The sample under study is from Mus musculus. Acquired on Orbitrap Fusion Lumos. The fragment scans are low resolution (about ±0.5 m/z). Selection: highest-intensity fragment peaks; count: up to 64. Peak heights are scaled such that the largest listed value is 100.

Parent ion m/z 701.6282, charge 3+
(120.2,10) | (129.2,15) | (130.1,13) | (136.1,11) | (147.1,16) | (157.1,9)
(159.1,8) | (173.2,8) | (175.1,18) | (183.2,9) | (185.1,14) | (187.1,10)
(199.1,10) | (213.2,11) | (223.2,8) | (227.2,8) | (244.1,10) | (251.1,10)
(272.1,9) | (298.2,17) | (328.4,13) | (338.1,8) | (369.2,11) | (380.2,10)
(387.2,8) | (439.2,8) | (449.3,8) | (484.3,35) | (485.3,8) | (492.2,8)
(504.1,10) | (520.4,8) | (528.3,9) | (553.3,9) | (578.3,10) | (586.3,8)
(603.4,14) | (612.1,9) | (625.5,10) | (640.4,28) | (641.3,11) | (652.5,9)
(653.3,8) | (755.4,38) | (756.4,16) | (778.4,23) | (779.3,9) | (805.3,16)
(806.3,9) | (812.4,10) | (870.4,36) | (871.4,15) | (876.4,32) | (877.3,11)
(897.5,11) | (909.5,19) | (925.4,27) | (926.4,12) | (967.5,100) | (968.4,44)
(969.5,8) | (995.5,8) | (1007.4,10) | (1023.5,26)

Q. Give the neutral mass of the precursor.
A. Evaluating 3 × (m/z − 1.00728) gives 2101.863 Da.

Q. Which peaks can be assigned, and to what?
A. {"imm F": 120.2, "imm Y": 136.1, "y1": 175.1, "a2": 223.2, "b2": 251.1, "y2": 338.1, "b3": 380.2, "b4-H3PO4 or y3-NH3": 449.3, "y8(2+)": 484.3, "y4": 553.3, "b5-H3PO4": 578.3, "y5": 640.4, "y5 isotope": 641.3, "y6": 755.4, "y6 isotope": 756.4, "b7-H3PO4": 778.4, "b7-H3PO4 isotope": 779.3, "b6": 805.3, "b6 isotope": 806.3, "y7": 870.4, "y7 isotope": 871.4, "b7": 876.4, "b7 isotope": 877.3, "b8-H3PO4": 925.4, "b8-H3PO4 isotope": 926.4, "y8": 967.5, "y8 isotope": 968.4, "y16(2+)": 995.5, "b8": 1023.5}

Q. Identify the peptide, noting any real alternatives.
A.
1. LHES(+79.97)EEAFIPDDSSQYR | 99%

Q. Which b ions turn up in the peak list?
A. b2, b3, b6, b7 and b8.

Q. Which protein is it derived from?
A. Small membrane A-kinase anchor protein (Q9CPS8), residues 21 to 37.

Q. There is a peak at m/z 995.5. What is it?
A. At m/z 995.5 the ion is y16(2+), which denotes the last 16 residues (HESEEAFIPDDSSQYR), charge 2+.

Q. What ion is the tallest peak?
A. At m/z 967.5 the ion is y8, which denotes the last 8 residues (PDDSSQYR), charge 1+.